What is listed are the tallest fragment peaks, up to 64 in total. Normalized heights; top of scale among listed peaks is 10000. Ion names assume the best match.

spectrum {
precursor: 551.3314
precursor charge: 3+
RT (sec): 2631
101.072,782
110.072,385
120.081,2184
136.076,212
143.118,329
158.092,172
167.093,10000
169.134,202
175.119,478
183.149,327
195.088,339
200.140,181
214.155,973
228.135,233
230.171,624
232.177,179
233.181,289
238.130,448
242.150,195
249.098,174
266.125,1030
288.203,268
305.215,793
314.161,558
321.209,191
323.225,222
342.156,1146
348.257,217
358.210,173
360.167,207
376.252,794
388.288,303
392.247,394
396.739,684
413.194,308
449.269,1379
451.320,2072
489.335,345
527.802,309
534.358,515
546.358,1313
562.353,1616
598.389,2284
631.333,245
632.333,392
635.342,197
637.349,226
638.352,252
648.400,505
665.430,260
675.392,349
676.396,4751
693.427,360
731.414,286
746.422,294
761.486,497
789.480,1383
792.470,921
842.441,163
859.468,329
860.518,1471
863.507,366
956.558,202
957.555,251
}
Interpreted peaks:
- y1 +K(tmtpro), 451.320
- y2 +F, 598.389
- y3 +H(cam), 792.470
- y3++, 396.739
- y4 +A, 863.507
- b1 +(tmtpro)-S, 392.247
- b2 +G, 449.269
- b3 +L, 562.353
- b4 +N, 676.396
- b5 +I, 789.480
- b6 +A, 860.518
- b7++ +H(cam), 527.802
- a3, 534.358
- a4, 648.400
- a5, 761.486
- int(LN-CO), 200.140
- int(LN), 228.135
- int(AH(cam)-CO), 238.130
- int(AH(cam)), 266.125
- int(H(cam)F-CO), 314.161
- int(H(cam)F), 342.156
- int(AH(cam)F), 413.194
- imm(H), 110.072
- imm(F), 120.081
- cleaved tag, 305.215
Putative peptide: (tmtpro)-SGLNIAH(cam)FK(tmtpro) (0.90)
Modifications: a TMTpro tag on the N-terminus, carbamidomethylation on H7 and a TMTpro tag on K9; Error: +1.3 ppm; Backbone bonds with an ion: 8 of 8; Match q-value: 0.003; Source protein: Lanosterol 14-alpha demethylase (CYP51A1, Q16850); Species: Homo sapiens; Precursor neutral mass: 1650.972 Da

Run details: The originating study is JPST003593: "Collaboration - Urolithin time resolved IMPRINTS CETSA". The biological material was derived from Homo sapiens. The sample: strain: HEK293; material: cells; fraction: 18. The proteins underwent trypsin digestion. Fragment spectra were generated by HCD and measured on Q Exactive.